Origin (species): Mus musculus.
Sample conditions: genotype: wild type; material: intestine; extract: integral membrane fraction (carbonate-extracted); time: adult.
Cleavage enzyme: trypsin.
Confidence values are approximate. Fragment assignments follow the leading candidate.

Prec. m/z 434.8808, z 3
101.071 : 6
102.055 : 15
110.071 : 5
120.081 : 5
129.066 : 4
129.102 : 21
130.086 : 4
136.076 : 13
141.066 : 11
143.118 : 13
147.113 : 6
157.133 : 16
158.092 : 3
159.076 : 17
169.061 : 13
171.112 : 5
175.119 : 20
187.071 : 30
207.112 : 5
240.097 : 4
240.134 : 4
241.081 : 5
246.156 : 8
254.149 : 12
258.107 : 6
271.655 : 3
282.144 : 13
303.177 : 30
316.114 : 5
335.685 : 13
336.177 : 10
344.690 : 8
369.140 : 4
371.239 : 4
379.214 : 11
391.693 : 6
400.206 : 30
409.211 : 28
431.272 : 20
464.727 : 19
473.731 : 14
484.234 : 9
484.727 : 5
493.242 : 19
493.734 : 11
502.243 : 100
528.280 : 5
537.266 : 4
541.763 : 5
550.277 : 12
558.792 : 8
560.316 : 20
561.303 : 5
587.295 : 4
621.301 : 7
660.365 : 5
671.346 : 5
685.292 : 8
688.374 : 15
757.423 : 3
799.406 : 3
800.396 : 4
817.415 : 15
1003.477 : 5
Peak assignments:
* 175.119 = y1+
* 246.156 = y2+
* 303.177 = y3+
* 431.272 = y4+
* 560.316 = y5+
* 688.374 = y6+
* 344.690 = y6++
* 817.415 = y7+
* 409.211 = y7++
* 473.731 = y8++
* 1003.477 = y9+
* 502.243 = y9++
* 587.295 = y11++
* 187.071 = b2+
* 158.092 = y1-NH3+
* 271.655 = y5-H2O++
* 671.346 = y6-NH3+
* 335.685 = y6-H2O++
* 336.177 = y6-NH3++
* 799.406 = y7-H2O+
* 800.396 = y7-NH3+
* 400.206 = y7-H2O++
* 464.727 = y8-H2O++
* 493.242 = y9-H2O++
* 493.734 = y9-NH3++
* 550.277 = y10-NH3++
* 169.061 = b2-H2O+
* 282.144 = b3-H2O+
* 102.055 = a1+
* 159.076 = a2+
* 129.066 = int GA
* 143.118 = int GL-CO
* 171.112 = int GL
* 240.097 = int EQ-H2O
* 258.107 = int EQ
* 316.114 = int GEE
* 101.071 = Imm-Q
Interpretation: EGLGEEQEKGAR (confident, 99%)
Mods: none; Chemical formula: C52H87N17O22; Calculated monoisotopic mass: 1301.6212 Da; Matched intensity: 74%; Source protein: Sterol O-acyltransferase 2 (Soat2, O88908); Protein's organism: Mus musculus